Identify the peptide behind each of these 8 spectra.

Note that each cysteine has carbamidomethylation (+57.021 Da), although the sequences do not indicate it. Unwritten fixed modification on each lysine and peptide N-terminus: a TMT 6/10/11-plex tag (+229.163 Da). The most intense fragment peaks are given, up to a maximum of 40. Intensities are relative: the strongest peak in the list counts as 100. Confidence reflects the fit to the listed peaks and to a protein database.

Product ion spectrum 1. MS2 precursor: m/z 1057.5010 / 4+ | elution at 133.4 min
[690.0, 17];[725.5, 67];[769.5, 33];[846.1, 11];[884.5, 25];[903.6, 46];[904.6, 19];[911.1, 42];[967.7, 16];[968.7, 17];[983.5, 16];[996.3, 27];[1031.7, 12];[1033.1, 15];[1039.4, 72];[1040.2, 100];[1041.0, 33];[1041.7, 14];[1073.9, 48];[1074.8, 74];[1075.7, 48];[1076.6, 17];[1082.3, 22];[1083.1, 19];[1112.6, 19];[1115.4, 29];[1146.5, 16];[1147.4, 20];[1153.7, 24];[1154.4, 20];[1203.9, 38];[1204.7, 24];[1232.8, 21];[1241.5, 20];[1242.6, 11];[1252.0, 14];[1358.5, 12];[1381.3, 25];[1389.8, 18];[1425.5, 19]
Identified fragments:
b23^3: 1039.4
b8^2 or y10^2: 725.5
b11^2: 903.6
y14^2: 911.1
b16^2: 1203.9
y4: 769.5
b25^3: 1115.4
b22^3: 996.3
y5: 884.5
b26^3: 1153.7
b17^2: 1232.8
y8: 1241.5
y18^2: 1147.4
y7: 1112.6
b21^2: 1425.5
y22^2 or b20^2: 1389.8
y9^2: 690.0
y15^2: 968.7
y6: 983.5
b12^2: 967.7
b15^2: 1146.5
b5-17: 1041.7
y28^3: 1252.0
y8+i: 1242.6
b10^2: 846.1
Ranked matches: {"EDNLKEFDQLDQENDDGWAGAHEEVDYTEK": 0.99}
Modified residues: only the fixed ones; Mass error: -1.4 ppm; Intensity explained: 57%; Source protein: Protein PRRC2A (PRRC2A, P48634)

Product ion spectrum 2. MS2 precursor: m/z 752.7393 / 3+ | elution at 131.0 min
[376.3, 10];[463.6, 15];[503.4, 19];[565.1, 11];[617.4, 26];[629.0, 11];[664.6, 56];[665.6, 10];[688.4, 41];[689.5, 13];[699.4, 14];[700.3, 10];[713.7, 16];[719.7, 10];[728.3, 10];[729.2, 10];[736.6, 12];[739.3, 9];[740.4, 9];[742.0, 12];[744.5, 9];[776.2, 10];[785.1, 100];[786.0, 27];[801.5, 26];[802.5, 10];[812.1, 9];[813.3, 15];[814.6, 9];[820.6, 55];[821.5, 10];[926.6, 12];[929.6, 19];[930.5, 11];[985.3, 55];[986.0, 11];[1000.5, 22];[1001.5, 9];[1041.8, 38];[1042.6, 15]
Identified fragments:
b13^2: 785.1
b11^2: 664.6
b17^2: 985.3
b14^2: 820.6
y6: 688.4
b18^2: 1041.8
y5: 617.4
y7: 801.5
y9: 1000.5
y8: 929.6
b3: 503.4
b5: 699.4
y6+i: 689.5
b7: 926.6
y8+i: 930.5
b10^2: 629.0
y10^2 or b9^2: 565.1
b13-18^2: 776.2
y7+i: 802.5
y9+i: 1001.5
Ranked matches: {"ATTPVNIDSQAQLADDVLR": 0.99}
Modified residues: only the fixed ones; Mass error: +0.0 ppm; Intensity explained: 70%; Source protein: Regulator of G-protein signaling 12 (RGS12, O14924)

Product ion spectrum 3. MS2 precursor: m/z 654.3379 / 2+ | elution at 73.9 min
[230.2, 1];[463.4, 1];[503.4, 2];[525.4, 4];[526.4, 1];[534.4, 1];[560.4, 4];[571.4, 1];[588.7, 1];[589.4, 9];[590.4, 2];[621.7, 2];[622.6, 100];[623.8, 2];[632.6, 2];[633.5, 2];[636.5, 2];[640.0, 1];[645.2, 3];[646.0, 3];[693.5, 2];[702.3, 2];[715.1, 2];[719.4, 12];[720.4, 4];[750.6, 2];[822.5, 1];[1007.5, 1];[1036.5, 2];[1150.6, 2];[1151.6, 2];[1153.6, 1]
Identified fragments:
b5: 719.4
y5: 589.4
b5+i: 720.4
b5-17: 702.3
y5+i: 590.4
b8: 1036.5
Ranked matches: {"AAMTDAM[Oxidation]VPR": 0.90}
Modified residues: oxidation on M7; Mass error: +2.8 ppm; Intensity explained: 18%; Source protein: Ankycorbin (RAI14, Q9P0K7)

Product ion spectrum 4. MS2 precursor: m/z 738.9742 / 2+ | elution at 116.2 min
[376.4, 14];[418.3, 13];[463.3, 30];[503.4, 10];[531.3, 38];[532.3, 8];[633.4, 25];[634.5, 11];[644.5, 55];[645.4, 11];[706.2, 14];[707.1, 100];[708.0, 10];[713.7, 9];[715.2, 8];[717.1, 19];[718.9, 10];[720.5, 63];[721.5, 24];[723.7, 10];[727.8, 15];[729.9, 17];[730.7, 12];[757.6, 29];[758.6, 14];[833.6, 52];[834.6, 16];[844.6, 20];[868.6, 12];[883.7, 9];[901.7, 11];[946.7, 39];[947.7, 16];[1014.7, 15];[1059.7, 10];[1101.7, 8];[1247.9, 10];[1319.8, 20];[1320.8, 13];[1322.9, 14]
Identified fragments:
y5: 720.5
b4: 644.5
y6: 833.6
y7: 946.7
b3: 531.3
y2: 463.3
b5: 757.6
y4: 633.4
y5+i: 721.5
b6: 844.6
precursor-18^2: 729.9
y6+i: 834.6
y7+i: 947.7
b8: 1014.7
b5+i: 758.6
y1: 376.4
b2: 418.3
b7: 901.7
y4+i: 634.5
b4+i: 645.4
a3: 503.4
y8: 1059.7
b7-18: 883.7
b3+i: 532.3
b9: 1101.7
Ranked matches: {"STIIISGISK": 0.99}
Modified residues: only the fixed ones; Mass error: +0.7 ppm; Intensity explained: 67%; Source protein: C2 domain-containing protein 2 (C2CD2, Q9Y426)

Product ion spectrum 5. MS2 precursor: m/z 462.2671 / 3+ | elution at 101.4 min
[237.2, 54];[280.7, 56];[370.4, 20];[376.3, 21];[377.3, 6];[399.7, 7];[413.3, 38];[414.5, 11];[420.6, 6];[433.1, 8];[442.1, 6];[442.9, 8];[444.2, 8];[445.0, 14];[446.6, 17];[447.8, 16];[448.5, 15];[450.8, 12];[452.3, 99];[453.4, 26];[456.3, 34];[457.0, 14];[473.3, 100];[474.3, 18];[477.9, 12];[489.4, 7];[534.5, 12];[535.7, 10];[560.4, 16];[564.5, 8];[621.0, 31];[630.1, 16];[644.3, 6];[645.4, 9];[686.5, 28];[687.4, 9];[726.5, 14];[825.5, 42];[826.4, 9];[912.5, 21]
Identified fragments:
y2: 473.3
y3^2: 280.7
y2^2: 237.2
b5: 825.5
b5^2: 413.3
precursor-18^3: 456.3
y1: 376.3
b6: 912.5
y2+i: 474.3
y3: 560.4
b4: 726.5
b5+i: 826.4
y1+i: 377.3
Ranked matches: {"YFEGVSPK": 0.95}
Modified residues: only the fixed ones; Mass error: -0.7 ppm; Intensity explained: 50%; Source protein: DNA-dependent protein kinase catalytic subunit (PRKDC, P78527)

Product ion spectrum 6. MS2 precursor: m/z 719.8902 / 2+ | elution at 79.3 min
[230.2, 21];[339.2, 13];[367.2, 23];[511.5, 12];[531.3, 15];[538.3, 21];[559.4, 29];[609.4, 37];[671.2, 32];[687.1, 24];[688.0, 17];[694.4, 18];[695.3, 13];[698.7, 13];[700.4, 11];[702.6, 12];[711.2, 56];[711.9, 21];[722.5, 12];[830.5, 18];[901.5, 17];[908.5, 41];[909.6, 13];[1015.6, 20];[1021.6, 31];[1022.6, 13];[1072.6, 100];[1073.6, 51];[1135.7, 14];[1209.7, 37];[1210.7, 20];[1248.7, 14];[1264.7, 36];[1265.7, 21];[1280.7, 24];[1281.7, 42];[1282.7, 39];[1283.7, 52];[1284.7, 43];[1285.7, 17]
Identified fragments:
y9: 1072.6
precursor-18^2: 711.2
y9+i: 1073.6
b6: 908.5
b4: 609.4
b9: 1264.7
b7: 1021.6
b1: 367.2
b9+i: 1265.7
b3: 538.3
y8: 1015.6
y6: 830.5
y7: 901.5
y4: 531.3
b8: 1135.7
b7+i: 1022.6
b6+i: 909.6
a1: 339.2
b5: 722.5
b7^2: 511.5
y5-17: 700.4
Ranked matches: {"HGNALWLNER": 0.99}
Modified residues: only the fixed ones; Mass error: -1.5 ppm; Intensity explained: 54%; Source protein: Propionyl-CoA carboxylase alpha chain, mitochondrial (PCCA, P05165)

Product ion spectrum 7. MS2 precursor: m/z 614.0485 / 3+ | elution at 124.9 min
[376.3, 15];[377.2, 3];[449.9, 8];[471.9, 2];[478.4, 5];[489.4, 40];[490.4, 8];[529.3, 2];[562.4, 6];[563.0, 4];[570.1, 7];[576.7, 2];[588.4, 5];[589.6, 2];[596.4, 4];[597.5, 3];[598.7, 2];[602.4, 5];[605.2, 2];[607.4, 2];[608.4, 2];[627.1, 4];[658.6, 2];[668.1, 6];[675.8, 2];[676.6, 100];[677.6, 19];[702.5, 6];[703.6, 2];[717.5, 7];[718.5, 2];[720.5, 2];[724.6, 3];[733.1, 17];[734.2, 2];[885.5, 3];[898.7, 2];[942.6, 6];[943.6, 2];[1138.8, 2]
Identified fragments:
b12^2: 676.6
y2: 489.4
b13^2: 733.1
y1: 376.3
y2+i: 490.4
y6^2: 449.9
b10^2: 570.1
b5: 717.5
y4: 702.5
b8: 942.6
y9^2: 562.4
y7^2: 478.4
y3: 588.4
b11^2: 627.1
b7: 885.5
y1+i: 377.2
y4+i: 703.6
b3: 529.3
y6: 898.7
b8^2: 471.9
b5+i: 718.5
b8+i: 943.6
y3+i: 589.6
Ranked matches: {"SLVSTPAGPVNVLK": 0.99}
Modified residues: only the fixed ones; Mass error: +0.1 ppm; Intensity explained: 81%; Source protein: Msx2-interacting protein (SPEN, Q96T58)

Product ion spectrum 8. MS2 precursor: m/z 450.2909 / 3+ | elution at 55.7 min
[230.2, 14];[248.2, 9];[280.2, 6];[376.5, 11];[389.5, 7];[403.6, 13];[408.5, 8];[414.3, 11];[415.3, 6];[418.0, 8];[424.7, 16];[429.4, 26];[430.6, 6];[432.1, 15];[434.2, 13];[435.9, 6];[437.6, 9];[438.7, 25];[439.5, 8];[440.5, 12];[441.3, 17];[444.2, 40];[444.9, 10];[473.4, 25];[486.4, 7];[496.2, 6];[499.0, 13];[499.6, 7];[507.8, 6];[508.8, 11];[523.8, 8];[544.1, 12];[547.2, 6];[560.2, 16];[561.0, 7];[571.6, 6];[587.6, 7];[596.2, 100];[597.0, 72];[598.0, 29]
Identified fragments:
precursor-18^3: 444.2
b4^2: 438.7
y4: 473.4
b3^2: 403.6
Ranked matches: {"KAFARAAR": 0.85}
Modified residues: only the fixed ones; Mass error: +0.3 ppm; Intensity explained: 16%; Source protein: Endothelin-converting enzyme-like 1 (ECEL1, O95672)

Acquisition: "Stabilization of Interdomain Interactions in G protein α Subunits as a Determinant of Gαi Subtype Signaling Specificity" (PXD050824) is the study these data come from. Species: Homo sapiens. Proximity-labeling proteomics compared the interaction partners of the closely related G protein subunits Gαi1 and Gαi2 to explain why Gαi1 engages targets such as PDZ-RhoGEF more strongly. Labeled proteins were digested on bead, multiplexed with TMT 11-plex and fractionated, so each run mixes all conditions. On-bead tryptic digestion of proximity-labeled proteins, TMT 11-plex labeling, high-pH reversed-phase fractionation into eight fractions; nanoLC C18 50 cm, Orbitrap Fusion with multinotch SPS-MS3 quantitation. Peptides were produced with trypsin as the protease. Acquisition: CID on Orbitrap Fusion. Fragment masses are of low resolution, good to about 0.5 m/z.